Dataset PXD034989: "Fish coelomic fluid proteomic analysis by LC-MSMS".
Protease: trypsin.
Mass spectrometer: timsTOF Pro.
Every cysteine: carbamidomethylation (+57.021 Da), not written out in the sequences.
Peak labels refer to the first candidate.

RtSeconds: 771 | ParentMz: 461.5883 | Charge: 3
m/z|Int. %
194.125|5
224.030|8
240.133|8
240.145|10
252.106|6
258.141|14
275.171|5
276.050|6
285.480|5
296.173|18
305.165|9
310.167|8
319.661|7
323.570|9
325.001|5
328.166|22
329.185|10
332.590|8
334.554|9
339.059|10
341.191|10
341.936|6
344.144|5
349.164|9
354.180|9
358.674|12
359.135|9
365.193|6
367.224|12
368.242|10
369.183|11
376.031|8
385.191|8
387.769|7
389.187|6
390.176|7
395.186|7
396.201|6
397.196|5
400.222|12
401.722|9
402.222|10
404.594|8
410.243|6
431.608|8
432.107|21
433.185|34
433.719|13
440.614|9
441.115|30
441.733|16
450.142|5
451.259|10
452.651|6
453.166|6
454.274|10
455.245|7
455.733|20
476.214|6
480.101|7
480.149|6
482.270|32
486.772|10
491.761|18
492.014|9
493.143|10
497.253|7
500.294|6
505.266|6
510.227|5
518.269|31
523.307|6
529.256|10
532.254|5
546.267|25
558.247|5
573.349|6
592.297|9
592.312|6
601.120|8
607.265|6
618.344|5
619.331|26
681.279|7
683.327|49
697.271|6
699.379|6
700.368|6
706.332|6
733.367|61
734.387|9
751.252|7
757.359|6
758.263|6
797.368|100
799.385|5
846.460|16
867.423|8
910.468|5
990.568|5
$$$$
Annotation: 275.171 y2, 433.185 b3, 546.267 b4, 683.327 b5, 797.368 b6, 910.468 b7, 455.733 b7(2+), 505.266 b8(2+), 258.141 y2-NH3, 240.145 b2-CH4SO, 482.270 b4-CH4SO, 619.331 b5-CH4SO, 846.460 b7-CH4SO, 365.193 int(LHN)
Putative IDs:
1. M(+15.99)RELHNLVVQK (prob. 0.99)
Elemental formula: C59H103N19O17S
Monoisotopic mass: 1381.7500 Da
Matched intensity: 30%
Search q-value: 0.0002
Neutral mass: 1381.743 Da